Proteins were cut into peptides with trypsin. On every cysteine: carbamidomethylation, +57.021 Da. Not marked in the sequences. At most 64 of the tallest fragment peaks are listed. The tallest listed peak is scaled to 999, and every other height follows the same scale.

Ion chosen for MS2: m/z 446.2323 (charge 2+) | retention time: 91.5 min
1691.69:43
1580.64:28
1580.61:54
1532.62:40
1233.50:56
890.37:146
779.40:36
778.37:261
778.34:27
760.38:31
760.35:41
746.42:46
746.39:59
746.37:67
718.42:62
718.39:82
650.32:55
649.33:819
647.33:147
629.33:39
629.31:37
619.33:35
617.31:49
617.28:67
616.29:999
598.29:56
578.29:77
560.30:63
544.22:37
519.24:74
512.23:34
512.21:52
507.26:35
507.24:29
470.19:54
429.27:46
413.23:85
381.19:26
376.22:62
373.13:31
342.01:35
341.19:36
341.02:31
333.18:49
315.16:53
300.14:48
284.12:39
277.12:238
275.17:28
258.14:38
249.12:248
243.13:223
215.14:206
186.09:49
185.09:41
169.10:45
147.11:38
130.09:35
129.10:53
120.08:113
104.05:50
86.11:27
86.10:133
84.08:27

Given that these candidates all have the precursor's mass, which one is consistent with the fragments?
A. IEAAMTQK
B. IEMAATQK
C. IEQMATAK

Answer: A

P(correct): 99%
Peak identities: {"86.10": "Imm-L/I", "104.05": "Imm-M", "129.10": "y1-H2O", "130.09": "y1-NH3", "147.11": "y1", "215.14": "a2", "243.13": "b2", "258.14": "y2-NH3", "275.17": "y2", "376.22": "y3", "507.26": "y4", "560.30": "y5-H2O", "578.29": "y5", "617.28": "b6", "649.33": "y6", "760.38": "y7-H2O", "778.37": "y7"}